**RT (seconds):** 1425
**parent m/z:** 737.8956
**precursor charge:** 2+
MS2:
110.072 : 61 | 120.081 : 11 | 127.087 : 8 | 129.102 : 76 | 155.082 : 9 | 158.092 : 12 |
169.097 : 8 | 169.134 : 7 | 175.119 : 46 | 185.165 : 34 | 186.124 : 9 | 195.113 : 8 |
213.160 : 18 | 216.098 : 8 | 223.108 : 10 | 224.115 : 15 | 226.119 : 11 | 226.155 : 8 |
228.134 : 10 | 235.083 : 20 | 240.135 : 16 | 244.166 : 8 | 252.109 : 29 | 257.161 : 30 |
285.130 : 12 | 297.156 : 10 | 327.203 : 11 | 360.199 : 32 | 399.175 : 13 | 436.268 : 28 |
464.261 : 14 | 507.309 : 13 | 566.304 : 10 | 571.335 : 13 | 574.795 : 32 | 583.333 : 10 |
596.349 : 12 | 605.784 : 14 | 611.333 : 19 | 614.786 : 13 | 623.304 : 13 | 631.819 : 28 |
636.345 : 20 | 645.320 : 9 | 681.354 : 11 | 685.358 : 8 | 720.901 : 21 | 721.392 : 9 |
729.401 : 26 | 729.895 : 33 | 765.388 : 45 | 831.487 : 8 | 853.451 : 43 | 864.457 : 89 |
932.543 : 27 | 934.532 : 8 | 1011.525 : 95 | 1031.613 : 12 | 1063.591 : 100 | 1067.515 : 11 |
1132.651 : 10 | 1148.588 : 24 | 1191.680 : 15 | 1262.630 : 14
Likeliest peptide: LVNHFVEEFK[+57.0215]R (0.70) / other (0.30)
Neutral mass: 1473.777 Da
Peak identities: 110.072 is immonium H; 120.081 is immonium F; 158.092 is y1-NH3; 175.119 is y1; 185.165 is a2; 213.160 is b2; 224.115 is int. NH-CO; 252.109 is int. NH; 327.203 is b3; 399.175 is int. NHF; 436.268 is a4; 464.261 is b4; 507.309 is y3; 574.795 is y8++; 583.333 is a5; 611.333 is b5; 623.304 is y9-NH3++; 631.819 is y9++; 636.345 is y4; 681.354 is y10++; 765.388 is y5; 864.457 is y6; 1011.525 is y7; 1148.588 is y8; 1262.630 is y9

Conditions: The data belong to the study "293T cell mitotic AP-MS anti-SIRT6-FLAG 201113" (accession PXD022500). Sampled organism(s): Homo sapiens. Experimental condition: strain: HEK293T; material: cells; treatment: paclitaxel (mitotic arrest); time: mitosis; medium: DMEM with 10% fetal bovine serum; extract: anti-FLAG immunoprecipitation, in-gel digest. The protein sample was treated with trypsin for digestion. Instrument: Q Exactive HF, HCD.